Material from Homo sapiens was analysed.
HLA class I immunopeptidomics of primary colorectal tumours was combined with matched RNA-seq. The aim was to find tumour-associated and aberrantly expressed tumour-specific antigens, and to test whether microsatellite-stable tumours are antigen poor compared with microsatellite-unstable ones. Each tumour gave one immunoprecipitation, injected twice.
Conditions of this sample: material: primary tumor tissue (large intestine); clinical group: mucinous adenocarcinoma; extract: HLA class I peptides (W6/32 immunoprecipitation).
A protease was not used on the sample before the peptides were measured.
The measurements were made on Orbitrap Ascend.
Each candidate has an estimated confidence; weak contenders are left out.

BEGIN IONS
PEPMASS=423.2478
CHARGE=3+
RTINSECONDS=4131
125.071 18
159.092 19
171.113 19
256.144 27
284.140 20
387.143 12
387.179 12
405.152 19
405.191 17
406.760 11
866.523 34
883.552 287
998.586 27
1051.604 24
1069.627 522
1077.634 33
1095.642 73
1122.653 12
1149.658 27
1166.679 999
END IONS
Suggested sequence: TPWPRGRLLTA (highly likely)
PTMs: none
Elemental formula: C58H94N18O14
Calculated monoisotopic mass: 1266.7197 Da
Backbone bonds with an ion: 4 of 10
Source protein: Iron-sulfur cluster assembly 2 homolog, mitochondrial (ISCA2, Q86U28)
Observed mass: 1266.722 Da
Annotation: 883.552 -> y(8), 1069.627 -> y(9), 1166.679 -> y(10), 1077.634 -> b(9), 866.523 -> y(8)-NH3, 1051.604 -> y(9)-H2O, 1149.658 -> y(10)-NH3, 171.113 -> a(2), 256.144 -> internal PW-CO, 284.140 -> internal PW, 159.092 -> immonium W